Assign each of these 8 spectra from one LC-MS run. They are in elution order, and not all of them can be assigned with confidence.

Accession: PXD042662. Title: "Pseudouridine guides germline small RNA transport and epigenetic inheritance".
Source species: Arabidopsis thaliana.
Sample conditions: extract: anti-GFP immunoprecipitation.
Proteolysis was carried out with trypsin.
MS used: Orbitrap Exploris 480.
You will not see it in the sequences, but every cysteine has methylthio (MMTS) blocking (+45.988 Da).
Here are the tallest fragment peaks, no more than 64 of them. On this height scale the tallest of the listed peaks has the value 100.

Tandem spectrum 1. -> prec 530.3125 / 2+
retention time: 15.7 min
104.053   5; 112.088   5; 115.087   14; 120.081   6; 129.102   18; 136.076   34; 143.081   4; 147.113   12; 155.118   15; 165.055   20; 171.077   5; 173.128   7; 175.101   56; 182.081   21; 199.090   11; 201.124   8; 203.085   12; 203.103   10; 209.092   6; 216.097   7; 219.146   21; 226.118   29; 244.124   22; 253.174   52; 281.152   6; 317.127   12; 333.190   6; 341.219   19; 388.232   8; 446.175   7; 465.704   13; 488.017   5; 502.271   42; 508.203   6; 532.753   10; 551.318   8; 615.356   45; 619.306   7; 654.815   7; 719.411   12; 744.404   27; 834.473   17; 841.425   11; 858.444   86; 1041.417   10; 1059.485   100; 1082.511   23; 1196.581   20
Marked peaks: nothing assigned
Best hit: no peptide assigned

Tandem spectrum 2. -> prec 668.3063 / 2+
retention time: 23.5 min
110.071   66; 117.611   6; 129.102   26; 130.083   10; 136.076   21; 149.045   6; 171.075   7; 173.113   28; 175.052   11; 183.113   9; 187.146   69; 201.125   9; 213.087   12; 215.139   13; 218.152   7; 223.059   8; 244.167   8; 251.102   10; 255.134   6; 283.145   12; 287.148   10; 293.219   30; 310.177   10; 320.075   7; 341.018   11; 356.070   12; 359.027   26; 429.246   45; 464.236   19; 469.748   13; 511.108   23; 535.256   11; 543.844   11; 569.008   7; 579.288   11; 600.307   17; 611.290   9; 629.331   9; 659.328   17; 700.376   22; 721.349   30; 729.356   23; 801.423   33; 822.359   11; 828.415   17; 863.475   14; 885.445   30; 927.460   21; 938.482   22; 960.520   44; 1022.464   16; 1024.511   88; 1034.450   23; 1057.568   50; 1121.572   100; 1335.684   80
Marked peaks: 429.246 [y4+] | 600.307 [y6+ +GN] | 729.356 [y7+ +E] | 828.415 [y8+ +V] | 885.445 [y9+ +G] | 1034.450 [y10+ +C] | 201.125 [b2+ +IS] | 129.102 [y1-H2O+] | 183.113 [b2-H2O+]
Best hit: ISTCGVEGNPGQK
Match confidence: 90%
Runners-up: none in contention

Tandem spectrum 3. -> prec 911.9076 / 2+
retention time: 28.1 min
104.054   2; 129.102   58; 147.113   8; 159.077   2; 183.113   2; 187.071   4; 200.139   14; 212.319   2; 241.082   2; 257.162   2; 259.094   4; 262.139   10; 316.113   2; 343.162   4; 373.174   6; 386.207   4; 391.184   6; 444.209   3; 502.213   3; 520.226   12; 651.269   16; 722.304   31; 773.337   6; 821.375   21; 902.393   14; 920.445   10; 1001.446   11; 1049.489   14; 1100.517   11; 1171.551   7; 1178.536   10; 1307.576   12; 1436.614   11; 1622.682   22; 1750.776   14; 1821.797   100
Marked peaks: 147.113 [y1+ +K] | 262.139 [y2+ +D] | 391.184 [y3+ +E] | 520.226 [y4+ +E] | 651.269 [y5+ +M] | 722.304 [y6+ +A] | 821.375 [y7+ +V] | 920.445 [y8+ +V] | 1049.489 [y9+ +E] | 1178.536 [y10+ +E] | 1307.576 [y11+ +E] | 1436.614 [y12+ +E] | 1622.682 [y14+ +GE] | 1750.776 [y15+ +K] | 200.139 [b2+ +AK] | 257.162 [b3+ +G] | 386.207 [b4+ +E] | 773.337 [b7+ +EEE] | 1001.446 [b9+ +EV] | 1100.517 [b10+ +V] | 1171.551 [b11+ +A] | 129.102 [y1-H2O+] | 373.174 [y3-H2O+] | 502.213 [y4-H2O+] | 183.113 [b2-NH3+] | 159.077 [int. GE-CO] | 187.071 [int. GE] | 241.082 [int. EE-H2O] | 259.094 [int. EE] | 316.113 [int. GEE] | 444.209 [int. KGEE] | 104.054 [imm(M)]
Best hit: AKGEEEEEVVAMEEDK as its M+1 isotope
Match confidence: 99%
Runners-up: none in contention

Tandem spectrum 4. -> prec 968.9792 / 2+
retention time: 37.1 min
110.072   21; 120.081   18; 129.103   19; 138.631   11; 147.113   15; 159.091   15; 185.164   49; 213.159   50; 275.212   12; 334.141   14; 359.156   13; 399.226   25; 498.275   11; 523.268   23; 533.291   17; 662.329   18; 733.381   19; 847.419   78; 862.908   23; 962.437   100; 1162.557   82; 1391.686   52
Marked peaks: 147.113 [y1+ +K] | 275.212 [y2+ +K] | 533.291 [y4+ +EE] | 662.329 [y5+ +E] | 733.381 [y6+ +A] | 847.419 [y7+ +N] | 962.437 [y8+ +N(deam)] | 1162.557 [y10+ +SL] | 1391.686 [y12+ +TQ] | 862.908 [y15++ +ADF] | 213.159 [b2+ +LV] | 399.226 [b4+ +AD] | 129.103 [y1-H2O+] | 185.164 [a2+] | 334.141 [int. ADF] | 120.081 [imm(F)]
Best hit: LVADFTQSLN(deam)NAEEEKK
Match confidence: 95%
Runners-up: LVADFTQSLNN(deam)AEEEKK, probability 5%
The peaks do not settle the modification site.

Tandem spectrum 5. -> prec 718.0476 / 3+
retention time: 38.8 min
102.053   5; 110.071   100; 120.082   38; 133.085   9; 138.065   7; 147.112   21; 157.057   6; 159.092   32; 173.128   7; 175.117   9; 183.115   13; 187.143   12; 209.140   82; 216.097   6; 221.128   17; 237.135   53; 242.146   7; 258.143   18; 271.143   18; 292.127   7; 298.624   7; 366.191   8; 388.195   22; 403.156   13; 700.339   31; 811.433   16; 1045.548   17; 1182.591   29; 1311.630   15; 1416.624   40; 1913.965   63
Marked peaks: 147.112 [y1+ +K] | 811.433 [y8+] | 1045.548 [y10+ +AY] | 1182.591 [y11+ +H] | 1311.630 [y12+ +E] | 1913.965 [y18+] | 237.135 [b2+ +HV] | 258.143 [y2-NH3+] | 366.191 [b3-H2O+] | 209.140 [a2+] | 216.097 [int. GSA] | 292.127 [int. FGS] | 102.053 [imm(E)] | 110.071 [imm(H)] | 120.082 [imm(F)]
Best hit: HVFGSLVVEHAYHLGSAAQK as its M+2 isotope
Match confidence: 90%
Runners-up: none in contention

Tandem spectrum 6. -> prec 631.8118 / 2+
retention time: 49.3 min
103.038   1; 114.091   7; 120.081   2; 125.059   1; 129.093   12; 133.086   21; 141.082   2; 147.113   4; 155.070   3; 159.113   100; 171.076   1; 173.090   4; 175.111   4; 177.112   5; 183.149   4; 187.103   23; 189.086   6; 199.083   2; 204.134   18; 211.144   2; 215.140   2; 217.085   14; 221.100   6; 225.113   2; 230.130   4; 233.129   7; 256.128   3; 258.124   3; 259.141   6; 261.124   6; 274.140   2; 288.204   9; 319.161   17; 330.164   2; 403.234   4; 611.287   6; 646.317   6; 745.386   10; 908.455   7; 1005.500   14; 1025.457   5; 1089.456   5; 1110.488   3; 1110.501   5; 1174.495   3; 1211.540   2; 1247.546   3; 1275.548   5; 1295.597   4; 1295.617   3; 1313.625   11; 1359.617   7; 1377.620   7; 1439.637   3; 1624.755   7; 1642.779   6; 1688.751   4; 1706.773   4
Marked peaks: 288.204 [y2+ +LR] | 403.234 [y3+ +D] | 646.317 [y5+ +QN(deam)] | 745.386 [y6+ +V] | 908.455 [y7+ +Y] | 1005.500 [y8+ +P] | 258.124 [b2+ +AW] | 230.130 [a2+]
Best hit: AWPYVQN(deam)DLR
Match confidence: 80%
Runners-up: AWPYVQ(deam)NDLR, probability 10%
The peaks do not settle the modification site.

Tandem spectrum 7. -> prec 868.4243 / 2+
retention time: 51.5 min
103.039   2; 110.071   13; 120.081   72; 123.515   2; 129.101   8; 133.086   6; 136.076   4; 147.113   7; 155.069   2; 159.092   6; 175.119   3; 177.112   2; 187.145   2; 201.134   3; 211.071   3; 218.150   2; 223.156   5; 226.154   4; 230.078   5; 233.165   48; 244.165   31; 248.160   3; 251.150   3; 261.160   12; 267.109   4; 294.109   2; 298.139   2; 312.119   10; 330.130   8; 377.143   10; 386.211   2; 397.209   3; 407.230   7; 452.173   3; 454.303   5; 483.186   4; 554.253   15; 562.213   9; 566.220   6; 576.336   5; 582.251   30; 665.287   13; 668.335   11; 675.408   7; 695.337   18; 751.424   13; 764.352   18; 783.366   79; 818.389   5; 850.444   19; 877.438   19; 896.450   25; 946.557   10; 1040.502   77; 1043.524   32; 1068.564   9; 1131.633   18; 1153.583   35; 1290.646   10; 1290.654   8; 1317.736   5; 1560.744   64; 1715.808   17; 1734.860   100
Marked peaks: 175.119 [y1+ +R] | 452.173 [y4+ +AGC] | 566.220 [y5+ +N] | 665.287 [y6+ +V] | 764.352 [y7+ +V] | 877.438 [y8+ +L] | 1040.502 [y9+ +Y] | 1153.583 [y10+ +I] | 1290.646 [y11+ +H] | 818.389 [y14++ +TDE] | 582.251 [b5+] | 695.337 [b6+ +I] | 298.139 [b3-H2O+] | 554.253 [a5+] | 483.186 [int. TDEH] | 110.071 [imm(H)] | 136.076 [imm(Y)]
Best hit: VTDEHIYLVVNAGCR as its M+1 isotope
Match confidence: 99%
Runners-up: none in contention

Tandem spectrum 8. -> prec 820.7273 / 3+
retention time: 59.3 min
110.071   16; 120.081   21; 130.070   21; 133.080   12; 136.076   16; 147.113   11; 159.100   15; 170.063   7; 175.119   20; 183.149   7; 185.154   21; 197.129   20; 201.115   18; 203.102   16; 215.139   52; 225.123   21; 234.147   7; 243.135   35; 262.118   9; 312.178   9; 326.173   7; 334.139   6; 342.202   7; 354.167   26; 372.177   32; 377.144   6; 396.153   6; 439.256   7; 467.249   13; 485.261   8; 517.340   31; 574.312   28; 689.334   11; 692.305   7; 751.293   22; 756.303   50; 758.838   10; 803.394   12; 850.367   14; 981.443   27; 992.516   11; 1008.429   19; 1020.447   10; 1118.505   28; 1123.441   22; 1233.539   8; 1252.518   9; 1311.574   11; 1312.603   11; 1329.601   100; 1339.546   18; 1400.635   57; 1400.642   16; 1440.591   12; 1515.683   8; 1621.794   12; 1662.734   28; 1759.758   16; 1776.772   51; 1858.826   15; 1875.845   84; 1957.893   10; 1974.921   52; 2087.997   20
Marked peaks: 175.119 [y1+ +R] | 312.178 [y2+ +H] | 574.312 [y4+ +YV] | 689.334 [y5+ +D] | 981.443 [y7+ +YE] | 1118.505 [y8+ +H] | 1329.601 [y10+ +PN] | 1400.635 [y11+ +A] | 1662.734 [y13+ +FD] | 1776.772 [y14+ +N] | 1875.845 [y15+ +V] | 1974.921 [y16+ +V] | 2087.997 [y17+ +L] | 243.135 [b2+ +EL] | 372.177 [b3+ +E] | 485.261 [b4+ +L] | 692.305 [y11-NH3++] | 1759.758 [y14-NH3+] | 1858.826 [y15-NH3+] | 1957.893 [y16-NH3+] | 225.123 [b2-H2O+] | 354.167 [b3-H2O+] | 467.249 [b4-H2O+] | 215.139 [a2+] | 262.118 [int. NF] | 334.139 [int. FDA] | 342.202 [int. ELV] | 377.144 [int. NFD] | 110.071 [imm(H)] | 120.081 [imm(F)] | 136.076 [imm(Y)]
Best hit: ELELVVNFDAPNHYEDYVHR as its M+1 isotope
Match confidence: 99%
Runners-up: none in contention